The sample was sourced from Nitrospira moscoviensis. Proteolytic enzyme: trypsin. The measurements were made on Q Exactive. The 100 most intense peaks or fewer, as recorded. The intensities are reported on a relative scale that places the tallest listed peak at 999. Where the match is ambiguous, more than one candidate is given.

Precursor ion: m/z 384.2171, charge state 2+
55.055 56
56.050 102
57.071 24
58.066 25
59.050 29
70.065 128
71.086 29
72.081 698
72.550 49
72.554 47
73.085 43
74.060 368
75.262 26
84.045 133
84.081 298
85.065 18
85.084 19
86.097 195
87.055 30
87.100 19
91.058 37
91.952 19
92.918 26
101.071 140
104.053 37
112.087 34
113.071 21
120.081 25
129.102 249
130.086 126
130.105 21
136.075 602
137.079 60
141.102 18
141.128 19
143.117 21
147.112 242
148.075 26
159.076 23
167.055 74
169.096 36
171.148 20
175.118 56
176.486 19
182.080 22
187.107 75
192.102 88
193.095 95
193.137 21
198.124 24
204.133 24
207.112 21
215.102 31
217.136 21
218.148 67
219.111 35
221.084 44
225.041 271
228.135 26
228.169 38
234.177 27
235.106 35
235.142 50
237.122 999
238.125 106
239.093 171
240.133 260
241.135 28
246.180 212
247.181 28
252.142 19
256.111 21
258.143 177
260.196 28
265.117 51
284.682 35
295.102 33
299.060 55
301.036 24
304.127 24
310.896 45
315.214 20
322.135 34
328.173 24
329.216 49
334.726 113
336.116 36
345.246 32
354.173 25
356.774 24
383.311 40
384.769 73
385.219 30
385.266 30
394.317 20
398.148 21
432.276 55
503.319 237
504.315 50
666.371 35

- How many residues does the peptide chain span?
  Its length is 7 residues.

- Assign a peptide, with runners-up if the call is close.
  TYASVVK
Posterior probability: 0.99

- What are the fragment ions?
  immonium V at 72.081, immonium V isotope at 73.085, a1 at 74.060, immonium K-NH3 at 84.081, immonium K-NH3 isotope at 85.084, y1-H2O at 129.102, y1-NH3 at 130.086, y1-H2O isotope at 130.105, immonium Y at 136.075, immonium Y isotope at 137.079, y1 at 147.112, int. AS at 159.076, int. SV-H2O at 169.096, int. SV at 187.107, int. YA-CO at 207.112, y2-H2O at 228.169, int. YA at 235.106, a2 at 237.122, a2 isotope at 238.125, int. ASV-H2O at 240.133, int. ASV-H2O isotope at 241.135, y2 at 246.180, y2 isotope at 247.181, int. ASV at 258.143, b2 at 265.117, int. YAS-H2O at 304.127, int. YAS at 322.135, y3 at 345.246, y4 at 432.276, y5 at 503.319, y6 at 666.371

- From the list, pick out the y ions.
  y1, y2, y3, y4, y5 and y6.

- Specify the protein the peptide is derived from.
  UDP-glucose/GDP-mannose dehydrogenase family protein (NITMOv2_3370, A0A0K2GGL3), residues 185 to 191.